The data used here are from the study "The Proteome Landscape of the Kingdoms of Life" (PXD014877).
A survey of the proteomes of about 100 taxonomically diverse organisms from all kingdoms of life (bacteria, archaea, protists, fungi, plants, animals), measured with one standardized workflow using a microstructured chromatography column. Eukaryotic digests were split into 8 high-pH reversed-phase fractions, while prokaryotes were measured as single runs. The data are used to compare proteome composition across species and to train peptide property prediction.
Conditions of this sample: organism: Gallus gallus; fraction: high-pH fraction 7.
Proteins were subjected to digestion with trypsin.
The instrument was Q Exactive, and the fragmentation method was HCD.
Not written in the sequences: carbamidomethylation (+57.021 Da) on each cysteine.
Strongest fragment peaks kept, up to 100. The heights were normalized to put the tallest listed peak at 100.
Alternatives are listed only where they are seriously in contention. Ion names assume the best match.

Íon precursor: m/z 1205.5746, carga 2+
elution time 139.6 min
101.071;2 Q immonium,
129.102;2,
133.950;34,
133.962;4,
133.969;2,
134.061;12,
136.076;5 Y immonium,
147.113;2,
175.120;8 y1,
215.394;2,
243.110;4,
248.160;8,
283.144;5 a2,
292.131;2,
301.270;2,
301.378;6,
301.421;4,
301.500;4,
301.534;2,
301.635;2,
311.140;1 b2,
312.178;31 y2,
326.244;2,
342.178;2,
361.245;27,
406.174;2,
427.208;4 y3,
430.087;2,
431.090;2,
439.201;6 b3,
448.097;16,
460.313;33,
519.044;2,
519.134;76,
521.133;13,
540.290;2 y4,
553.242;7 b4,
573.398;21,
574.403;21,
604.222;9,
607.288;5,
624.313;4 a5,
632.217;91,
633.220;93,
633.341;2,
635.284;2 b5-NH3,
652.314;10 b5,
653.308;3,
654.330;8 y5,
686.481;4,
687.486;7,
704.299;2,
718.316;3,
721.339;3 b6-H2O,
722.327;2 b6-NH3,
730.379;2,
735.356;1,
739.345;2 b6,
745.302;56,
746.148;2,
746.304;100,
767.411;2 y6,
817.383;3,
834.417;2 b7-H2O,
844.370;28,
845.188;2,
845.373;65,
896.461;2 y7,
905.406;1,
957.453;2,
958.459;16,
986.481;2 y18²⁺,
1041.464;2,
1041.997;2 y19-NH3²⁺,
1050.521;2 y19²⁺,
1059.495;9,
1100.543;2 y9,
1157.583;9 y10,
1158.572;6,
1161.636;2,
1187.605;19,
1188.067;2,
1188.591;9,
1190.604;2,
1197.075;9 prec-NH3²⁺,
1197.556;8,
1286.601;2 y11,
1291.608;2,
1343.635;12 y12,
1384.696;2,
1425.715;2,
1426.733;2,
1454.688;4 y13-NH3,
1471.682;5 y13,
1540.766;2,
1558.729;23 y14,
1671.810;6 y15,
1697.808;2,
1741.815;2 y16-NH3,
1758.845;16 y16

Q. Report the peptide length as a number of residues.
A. 21 residues.

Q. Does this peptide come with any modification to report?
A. No, there is none to report.

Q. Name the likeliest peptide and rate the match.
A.
#1 FYQNVSISQGEGGFEINLDHR (prob. 0.99)

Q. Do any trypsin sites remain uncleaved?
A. No.

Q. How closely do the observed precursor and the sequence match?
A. That is an error of -0.1 ppm, since the calculated m/z is 1205.5747.

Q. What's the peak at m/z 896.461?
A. The peak at m/z 896.461 is assigned to y7, which represents the last 7 residues (EINLDHR), charge 1+.